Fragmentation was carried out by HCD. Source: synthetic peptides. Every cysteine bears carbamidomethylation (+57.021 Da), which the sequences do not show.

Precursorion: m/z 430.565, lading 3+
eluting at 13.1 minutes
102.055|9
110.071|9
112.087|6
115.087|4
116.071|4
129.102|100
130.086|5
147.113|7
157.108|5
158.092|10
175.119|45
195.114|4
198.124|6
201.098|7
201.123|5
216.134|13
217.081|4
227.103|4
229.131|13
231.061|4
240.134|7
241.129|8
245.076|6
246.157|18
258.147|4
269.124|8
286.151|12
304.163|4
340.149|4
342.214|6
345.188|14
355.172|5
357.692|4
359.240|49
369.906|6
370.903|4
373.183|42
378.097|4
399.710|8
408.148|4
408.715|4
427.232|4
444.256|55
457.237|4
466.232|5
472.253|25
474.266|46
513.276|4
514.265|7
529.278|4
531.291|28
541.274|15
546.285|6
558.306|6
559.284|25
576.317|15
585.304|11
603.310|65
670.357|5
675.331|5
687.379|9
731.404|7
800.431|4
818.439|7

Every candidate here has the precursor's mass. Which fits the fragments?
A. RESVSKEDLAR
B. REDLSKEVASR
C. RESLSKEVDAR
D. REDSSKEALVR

Choose A, RESVSKEDLAR.

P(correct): 99%
Annotated peaks: 175.119 y1, 246.157 y2, 359.240 y3, 474.266 y4, 603.310 y5, 731.404 y6, 818.439 y7, 286.151 b2, 373.183 b3, 472.253 b4, 559.284 b5, 687.379 b6, 408.715 b7^2+, 466.232 b8^2+, 157.108 y1-H2O, 158.092 y1-NH3, 229.131 y2-NH3, 342.214 y3-NH3, 457.237 y4-NH3, 585.304 y5-H2O, 357.692 y6-NH3^2+, 800.431 y7-H2O, 269.124 b2-NH3, 355.172 b3-H2O, 541.274 b5-H2O, 670.357 b6-NH3, 399.710 b7-H2O^2+, 345.188 a3, 444.256 a4, 531.291 a5, 198.124 int SK-H2O, 216.134 int SK, 217.081 int ES, 240.134 int KE-H2O, 245.076 int ED, 258.147 int KE, 102.055 imm E, 112.087 imm R-NH3